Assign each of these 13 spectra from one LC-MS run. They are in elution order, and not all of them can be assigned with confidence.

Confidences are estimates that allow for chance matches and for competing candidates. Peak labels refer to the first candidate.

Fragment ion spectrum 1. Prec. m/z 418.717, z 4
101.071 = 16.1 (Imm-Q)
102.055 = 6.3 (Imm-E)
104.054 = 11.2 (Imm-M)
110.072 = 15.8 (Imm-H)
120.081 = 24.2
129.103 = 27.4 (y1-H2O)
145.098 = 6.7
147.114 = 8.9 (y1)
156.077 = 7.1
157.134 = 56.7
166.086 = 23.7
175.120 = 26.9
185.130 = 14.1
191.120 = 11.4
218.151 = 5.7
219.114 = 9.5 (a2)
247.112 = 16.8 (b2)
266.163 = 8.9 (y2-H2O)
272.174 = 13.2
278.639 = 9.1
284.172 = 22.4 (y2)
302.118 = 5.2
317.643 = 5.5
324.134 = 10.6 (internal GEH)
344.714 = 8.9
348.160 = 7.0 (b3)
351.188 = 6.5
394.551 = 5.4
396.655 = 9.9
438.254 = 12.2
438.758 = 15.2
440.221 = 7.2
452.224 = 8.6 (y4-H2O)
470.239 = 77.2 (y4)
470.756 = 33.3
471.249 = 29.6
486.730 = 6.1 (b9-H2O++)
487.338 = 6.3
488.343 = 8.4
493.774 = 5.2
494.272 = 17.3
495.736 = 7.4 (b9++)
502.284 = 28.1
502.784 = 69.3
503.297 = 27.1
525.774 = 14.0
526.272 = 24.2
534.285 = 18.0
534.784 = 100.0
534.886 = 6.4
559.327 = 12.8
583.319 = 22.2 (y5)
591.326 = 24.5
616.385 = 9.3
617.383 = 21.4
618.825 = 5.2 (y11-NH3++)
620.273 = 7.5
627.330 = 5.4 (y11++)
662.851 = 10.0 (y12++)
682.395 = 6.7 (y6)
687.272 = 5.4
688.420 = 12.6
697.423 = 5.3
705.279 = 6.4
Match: VM(+15.99)TAEDKAQVIGEHK
Probability correct: 99%
Modified residues: oxidation on M2 | Theoretical neutral mass: 1670.8298 Da | Explained intensity: 29% | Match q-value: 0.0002 | From protein: Small ribosomal subunit protein uS15 (rpsO, A0A4P6HI97)

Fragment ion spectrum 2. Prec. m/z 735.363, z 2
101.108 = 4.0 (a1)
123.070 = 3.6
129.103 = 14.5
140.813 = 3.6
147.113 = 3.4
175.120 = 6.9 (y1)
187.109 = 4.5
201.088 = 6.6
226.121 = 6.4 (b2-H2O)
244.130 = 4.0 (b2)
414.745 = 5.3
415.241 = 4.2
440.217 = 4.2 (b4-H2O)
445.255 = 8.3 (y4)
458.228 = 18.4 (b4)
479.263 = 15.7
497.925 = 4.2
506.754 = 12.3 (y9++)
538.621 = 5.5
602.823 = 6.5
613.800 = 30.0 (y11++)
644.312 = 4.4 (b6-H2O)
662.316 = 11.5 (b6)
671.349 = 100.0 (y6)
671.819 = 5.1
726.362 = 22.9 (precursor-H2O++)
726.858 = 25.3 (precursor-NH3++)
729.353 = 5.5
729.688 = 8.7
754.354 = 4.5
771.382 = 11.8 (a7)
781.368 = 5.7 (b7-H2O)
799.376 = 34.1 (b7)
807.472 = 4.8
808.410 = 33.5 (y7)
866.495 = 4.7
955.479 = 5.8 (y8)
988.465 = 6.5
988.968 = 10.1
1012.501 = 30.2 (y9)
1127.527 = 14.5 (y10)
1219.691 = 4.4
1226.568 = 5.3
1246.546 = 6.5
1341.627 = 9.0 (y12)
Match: KDVDGFHPENVGR
Probability correct: 99%
Modified residues: none | Theoretical neutral mass: 1468.7059 Da | Explained intensity: 74% | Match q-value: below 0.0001 | From protein: Bifunctional protein FolD (folD, A0A4P6HHD9)

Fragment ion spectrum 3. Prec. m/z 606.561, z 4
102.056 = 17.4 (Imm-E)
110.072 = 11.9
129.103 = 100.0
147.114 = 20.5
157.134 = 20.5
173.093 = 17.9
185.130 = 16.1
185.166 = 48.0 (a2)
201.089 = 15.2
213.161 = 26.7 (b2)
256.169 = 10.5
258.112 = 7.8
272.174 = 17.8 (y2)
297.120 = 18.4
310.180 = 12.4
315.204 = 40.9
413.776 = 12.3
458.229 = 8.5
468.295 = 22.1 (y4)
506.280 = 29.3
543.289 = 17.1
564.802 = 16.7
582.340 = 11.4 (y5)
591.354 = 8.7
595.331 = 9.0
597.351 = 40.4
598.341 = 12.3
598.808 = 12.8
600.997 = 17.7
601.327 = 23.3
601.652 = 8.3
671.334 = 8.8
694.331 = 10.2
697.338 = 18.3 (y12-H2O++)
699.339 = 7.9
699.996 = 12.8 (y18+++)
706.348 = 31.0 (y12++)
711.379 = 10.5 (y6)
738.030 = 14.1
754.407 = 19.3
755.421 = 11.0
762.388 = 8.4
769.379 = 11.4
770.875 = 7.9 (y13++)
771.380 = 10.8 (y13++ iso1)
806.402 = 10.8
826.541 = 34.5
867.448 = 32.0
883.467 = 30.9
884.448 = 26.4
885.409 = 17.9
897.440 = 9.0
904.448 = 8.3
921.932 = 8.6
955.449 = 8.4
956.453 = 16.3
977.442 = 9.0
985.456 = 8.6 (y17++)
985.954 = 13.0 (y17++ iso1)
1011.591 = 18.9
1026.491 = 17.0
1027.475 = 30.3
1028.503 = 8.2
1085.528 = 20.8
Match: IVIKQDDAEGEEQEKENPVPR
Probability correct: 90%
Modified residues: none | Theoretical neutral mass: 2422.1976 Da | Explained intensity: 22% | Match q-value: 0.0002 | From protein: DNA topoisomerase 1 (topA, A0A4P6HG77)
Probable second peptide in the scan: AEKEYYLPAK, charge 2, m/z 606.33; its peaks: y1 147.114, b2 201.089, y3 315.204, b4 458.229, y5 591.354, y7 883.467, b7 897.440

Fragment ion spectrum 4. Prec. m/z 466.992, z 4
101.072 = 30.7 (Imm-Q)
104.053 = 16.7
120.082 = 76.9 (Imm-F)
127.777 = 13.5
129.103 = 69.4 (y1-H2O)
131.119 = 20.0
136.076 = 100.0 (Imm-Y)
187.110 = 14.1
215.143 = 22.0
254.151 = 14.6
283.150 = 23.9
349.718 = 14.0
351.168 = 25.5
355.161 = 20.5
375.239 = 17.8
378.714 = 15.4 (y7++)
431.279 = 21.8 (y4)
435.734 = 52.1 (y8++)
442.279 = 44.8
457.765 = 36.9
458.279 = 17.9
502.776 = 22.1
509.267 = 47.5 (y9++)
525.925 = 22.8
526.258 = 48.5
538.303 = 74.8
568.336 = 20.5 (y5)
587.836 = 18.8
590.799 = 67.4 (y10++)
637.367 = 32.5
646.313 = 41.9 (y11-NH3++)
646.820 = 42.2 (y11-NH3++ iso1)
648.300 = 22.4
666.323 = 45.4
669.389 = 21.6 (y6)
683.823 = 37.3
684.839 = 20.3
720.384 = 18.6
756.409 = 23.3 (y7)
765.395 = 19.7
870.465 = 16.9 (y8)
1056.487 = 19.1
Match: EGLSVAQYFNSTHGARK
Probability correct: 90%
Modified residues: none | Theoretical neutral mass: 1863.9228 Da | Explained intensity: 48% | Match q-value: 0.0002 | From protein: DNA-directed RNA polymerase subunit beta' (rpoC, A0A4P6HIE3)
Probable second peptide in the scan: HVGLSGDVVYTVR, charge 3, m/z 467.92; its peaks: y3 375.239, y4 538.303, b7 666.323, b8 765.395

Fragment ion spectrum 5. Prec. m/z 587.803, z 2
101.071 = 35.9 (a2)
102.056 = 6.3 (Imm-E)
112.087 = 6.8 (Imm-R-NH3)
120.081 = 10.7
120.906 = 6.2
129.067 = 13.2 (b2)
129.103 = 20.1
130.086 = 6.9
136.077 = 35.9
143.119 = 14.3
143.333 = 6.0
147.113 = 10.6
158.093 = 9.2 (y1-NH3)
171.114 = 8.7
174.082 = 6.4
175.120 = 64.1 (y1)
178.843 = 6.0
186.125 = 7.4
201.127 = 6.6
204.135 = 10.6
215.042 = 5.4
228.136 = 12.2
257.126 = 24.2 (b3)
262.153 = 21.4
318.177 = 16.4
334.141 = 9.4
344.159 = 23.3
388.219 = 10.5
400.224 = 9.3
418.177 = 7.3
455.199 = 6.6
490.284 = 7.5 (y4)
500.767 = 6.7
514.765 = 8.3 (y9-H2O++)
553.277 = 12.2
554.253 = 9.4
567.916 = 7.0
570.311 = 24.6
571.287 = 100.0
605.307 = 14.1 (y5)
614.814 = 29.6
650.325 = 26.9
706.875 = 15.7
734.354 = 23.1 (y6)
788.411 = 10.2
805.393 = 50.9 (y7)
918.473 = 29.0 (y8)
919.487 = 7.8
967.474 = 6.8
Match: GAQLAEDMLAR
Probability correct: 99%
Modified residues: none | Theoretical neutral mass: 1173.5812 Da | Explained intensity: 35% | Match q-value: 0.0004 | From protein: Bifunctional uridylyltransferase/uridylyl-removing enzyme (glnD, A0A4P6HHF4)

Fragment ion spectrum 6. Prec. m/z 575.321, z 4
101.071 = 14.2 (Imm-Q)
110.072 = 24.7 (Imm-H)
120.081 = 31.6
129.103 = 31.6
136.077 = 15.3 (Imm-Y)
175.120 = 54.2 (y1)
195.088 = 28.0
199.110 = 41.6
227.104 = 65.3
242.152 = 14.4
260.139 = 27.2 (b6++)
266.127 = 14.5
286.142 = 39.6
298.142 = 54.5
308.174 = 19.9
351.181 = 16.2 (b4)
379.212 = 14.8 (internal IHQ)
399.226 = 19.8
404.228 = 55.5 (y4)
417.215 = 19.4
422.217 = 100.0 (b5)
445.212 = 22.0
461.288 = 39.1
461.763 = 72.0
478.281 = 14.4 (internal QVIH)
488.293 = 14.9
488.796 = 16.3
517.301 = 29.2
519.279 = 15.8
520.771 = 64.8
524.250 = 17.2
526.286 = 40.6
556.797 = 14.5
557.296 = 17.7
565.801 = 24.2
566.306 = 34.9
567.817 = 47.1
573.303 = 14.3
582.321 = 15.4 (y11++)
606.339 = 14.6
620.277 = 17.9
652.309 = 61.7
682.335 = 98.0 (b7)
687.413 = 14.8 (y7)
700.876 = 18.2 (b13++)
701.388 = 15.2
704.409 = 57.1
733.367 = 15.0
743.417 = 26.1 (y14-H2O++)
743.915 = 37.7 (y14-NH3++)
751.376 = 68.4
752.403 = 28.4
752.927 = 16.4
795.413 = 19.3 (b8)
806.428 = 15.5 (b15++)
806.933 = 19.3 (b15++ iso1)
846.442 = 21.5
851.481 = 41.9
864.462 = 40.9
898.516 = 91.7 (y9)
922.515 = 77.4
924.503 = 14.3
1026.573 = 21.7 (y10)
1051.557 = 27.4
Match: HAAAAPYIQVIHQPNLGLSAAR
Probability correct: 99%
Modified residues: none | Theoretical neutral mass: 2297.2393 Da | Explained intensity: 34% | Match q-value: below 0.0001 | From protein: Glycosyl transferase (C3Y92_14520, A0A4P6HMF7)

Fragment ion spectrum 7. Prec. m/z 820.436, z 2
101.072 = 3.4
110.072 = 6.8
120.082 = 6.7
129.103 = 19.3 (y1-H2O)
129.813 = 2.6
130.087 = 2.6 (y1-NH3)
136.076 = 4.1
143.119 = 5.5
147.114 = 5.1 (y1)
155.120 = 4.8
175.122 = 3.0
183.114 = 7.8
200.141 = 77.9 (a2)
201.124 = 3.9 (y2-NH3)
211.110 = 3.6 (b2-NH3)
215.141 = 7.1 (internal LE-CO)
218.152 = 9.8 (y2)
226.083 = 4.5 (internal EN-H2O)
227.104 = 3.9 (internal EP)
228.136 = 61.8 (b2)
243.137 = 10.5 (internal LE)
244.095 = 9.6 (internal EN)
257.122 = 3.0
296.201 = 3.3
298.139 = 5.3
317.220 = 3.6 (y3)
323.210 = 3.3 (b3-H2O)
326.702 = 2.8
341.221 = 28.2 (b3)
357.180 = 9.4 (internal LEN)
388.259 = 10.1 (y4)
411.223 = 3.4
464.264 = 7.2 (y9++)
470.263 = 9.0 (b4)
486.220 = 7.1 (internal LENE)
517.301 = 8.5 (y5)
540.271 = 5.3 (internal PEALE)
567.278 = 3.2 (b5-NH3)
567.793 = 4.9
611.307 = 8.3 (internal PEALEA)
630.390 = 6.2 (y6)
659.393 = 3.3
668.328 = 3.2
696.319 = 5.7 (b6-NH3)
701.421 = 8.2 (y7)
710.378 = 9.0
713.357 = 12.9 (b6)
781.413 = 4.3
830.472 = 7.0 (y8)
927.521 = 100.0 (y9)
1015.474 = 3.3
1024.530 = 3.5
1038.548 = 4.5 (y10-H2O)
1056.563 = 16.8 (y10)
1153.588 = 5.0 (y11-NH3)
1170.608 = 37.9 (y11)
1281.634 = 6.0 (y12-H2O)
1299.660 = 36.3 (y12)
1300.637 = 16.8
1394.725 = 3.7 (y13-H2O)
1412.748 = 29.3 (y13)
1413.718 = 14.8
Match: NILENEPEALEAVAK
Probability correct: 99%
Modified residues: none | Theoretical neutral mass: 1638.8465 Da | Explained intensity: 83% | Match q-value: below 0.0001 | From protein: ATP-dependent zinc metalloprotease FtsH (ftsH, A0A4V0YQY1)

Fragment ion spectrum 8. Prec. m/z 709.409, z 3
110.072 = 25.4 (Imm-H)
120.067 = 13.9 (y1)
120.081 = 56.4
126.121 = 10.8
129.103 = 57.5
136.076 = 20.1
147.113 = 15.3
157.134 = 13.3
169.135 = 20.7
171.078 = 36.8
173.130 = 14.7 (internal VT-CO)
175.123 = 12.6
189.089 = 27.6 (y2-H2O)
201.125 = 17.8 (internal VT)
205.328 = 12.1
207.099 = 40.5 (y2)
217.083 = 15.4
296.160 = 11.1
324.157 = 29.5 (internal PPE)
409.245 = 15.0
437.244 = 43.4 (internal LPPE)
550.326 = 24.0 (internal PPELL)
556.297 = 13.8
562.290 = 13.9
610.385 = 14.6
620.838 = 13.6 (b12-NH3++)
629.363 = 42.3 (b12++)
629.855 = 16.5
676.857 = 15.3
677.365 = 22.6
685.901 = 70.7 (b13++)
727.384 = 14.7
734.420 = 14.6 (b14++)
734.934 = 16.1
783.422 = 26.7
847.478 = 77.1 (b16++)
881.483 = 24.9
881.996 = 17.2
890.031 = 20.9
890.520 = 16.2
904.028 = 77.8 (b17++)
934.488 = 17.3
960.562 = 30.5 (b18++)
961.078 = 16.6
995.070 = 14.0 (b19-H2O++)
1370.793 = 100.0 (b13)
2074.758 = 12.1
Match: RSPVLGPVVTNHLPPELLST
Probability correct: 90%
Modified residues: none | Theoretical neutral mass: 2125.1895 Da | Explained intensity: 54% | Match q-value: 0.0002 | From protein: Histidine phosphatase family protein (C3Y92_04940, A0A4V0YQK5)

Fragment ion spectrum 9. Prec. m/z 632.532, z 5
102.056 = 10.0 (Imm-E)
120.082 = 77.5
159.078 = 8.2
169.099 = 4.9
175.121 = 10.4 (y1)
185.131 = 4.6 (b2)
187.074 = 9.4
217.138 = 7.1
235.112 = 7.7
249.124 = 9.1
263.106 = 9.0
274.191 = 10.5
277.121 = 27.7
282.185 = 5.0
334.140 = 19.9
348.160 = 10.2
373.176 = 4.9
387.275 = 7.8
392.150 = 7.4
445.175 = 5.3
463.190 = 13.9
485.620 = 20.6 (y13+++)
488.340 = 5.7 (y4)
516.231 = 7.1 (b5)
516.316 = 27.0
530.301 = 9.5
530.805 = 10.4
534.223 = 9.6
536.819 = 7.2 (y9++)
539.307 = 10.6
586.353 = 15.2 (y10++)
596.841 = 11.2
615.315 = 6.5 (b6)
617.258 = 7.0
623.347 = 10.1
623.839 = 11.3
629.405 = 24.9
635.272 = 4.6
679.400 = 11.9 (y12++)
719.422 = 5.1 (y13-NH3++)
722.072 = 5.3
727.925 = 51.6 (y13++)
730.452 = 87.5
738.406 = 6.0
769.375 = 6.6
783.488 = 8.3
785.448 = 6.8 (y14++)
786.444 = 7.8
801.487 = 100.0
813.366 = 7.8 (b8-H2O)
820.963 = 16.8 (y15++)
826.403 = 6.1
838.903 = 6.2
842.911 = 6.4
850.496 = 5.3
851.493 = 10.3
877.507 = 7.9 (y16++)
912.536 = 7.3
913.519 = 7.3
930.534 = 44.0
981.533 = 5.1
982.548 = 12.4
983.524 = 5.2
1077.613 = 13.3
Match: IASDEVESLGDTSTLADPSVVNELIDGKKR
Probability correct: 90%
Modified residues: none | Theoretical neutral mass: 3157.5990 Da | Explained intensity: 21% | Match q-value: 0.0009 | From protein: Acetyl-coenzyme A synthetase (acs, A0A4P6HJB5)

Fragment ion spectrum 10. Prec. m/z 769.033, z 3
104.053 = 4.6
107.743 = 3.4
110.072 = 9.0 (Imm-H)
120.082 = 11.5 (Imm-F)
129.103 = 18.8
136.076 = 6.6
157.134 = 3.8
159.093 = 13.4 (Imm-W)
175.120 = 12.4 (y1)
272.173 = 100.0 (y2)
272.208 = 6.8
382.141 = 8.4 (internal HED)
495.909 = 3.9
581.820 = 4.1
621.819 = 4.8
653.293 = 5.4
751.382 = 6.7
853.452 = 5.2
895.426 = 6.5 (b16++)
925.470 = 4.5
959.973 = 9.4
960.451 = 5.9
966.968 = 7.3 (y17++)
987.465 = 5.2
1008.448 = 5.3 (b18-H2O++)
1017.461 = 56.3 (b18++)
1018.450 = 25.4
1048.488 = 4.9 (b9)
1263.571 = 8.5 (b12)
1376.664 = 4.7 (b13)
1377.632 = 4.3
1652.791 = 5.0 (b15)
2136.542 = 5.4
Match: DAWSLGRFDGTGLFEHEDPR
Probability correct: 90%
Modified residues: none | Theoretical neutral mass: 2304.0560 Da | Explained intensity: 65% | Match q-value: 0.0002 | From protein: 1,4-alpha-glucan branching enzyme GlgB (glgB, A0A4V0YQW5)

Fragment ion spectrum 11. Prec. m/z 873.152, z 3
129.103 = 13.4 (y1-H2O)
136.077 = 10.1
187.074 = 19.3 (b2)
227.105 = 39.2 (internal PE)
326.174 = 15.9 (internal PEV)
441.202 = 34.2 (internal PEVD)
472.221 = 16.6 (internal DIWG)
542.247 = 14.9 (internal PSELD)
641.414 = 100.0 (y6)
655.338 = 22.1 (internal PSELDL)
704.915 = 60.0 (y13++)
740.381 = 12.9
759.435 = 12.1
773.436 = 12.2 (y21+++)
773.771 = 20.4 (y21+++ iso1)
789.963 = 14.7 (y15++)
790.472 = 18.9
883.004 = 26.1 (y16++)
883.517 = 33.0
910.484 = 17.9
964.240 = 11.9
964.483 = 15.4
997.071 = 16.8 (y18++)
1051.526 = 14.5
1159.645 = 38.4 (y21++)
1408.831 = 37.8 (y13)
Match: EGLPEVDIWGLPSELDLIPGRLAK
Probability correct: 90%
Modified residues: none | Theoretical neutral mass: 2616.4163 Da | Explained intensity: 77% | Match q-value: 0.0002 | From protein: Ribosomal protein uS12 methylthiotransferase RimO (rimO, A0A4V0YQE2)

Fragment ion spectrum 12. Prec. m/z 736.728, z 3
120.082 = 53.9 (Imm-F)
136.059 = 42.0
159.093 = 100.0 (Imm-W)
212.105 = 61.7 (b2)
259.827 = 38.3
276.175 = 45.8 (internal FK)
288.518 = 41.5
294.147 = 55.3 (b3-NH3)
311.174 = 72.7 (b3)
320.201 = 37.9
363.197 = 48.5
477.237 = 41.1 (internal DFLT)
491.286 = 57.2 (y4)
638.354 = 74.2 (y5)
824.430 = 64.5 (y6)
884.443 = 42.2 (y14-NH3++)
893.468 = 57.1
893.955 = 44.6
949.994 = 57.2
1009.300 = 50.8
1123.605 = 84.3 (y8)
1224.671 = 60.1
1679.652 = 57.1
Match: NPVLGQDFLTWLWFKSEK
Probability correct: 90%
Modified residues: none | Theoretical neutral mass: 2207.1415 Da | Explained intensity: 58% | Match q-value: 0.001 | From protein: Uncharacterized protein (C3Y92_15505, A0A4P6HMU5)

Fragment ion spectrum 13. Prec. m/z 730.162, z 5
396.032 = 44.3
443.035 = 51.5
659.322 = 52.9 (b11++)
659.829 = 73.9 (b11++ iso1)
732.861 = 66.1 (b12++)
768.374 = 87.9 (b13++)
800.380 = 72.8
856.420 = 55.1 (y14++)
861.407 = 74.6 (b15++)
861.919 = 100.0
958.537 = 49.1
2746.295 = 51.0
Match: RLGFDHIFDTDFAADLTIM(+15.99)EEGSEFLDRLTR
Probability correct: 60%

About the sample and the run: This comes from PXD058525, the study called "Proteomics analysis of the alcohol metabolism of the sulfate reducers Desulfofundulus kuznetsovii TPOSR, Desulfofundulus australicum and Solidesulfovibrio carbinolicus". Experimental condition: material: cells; genotype: wild type; treatment: electron donor: ethanol; dose: 20 mM; medium: sulfate basal medium with cobalt and vitamin B12; time: mid-exponential phase. The proteins had been digested by trypsin. Instrument: Orbitrap Exploris 480 (fragmentation by HCD).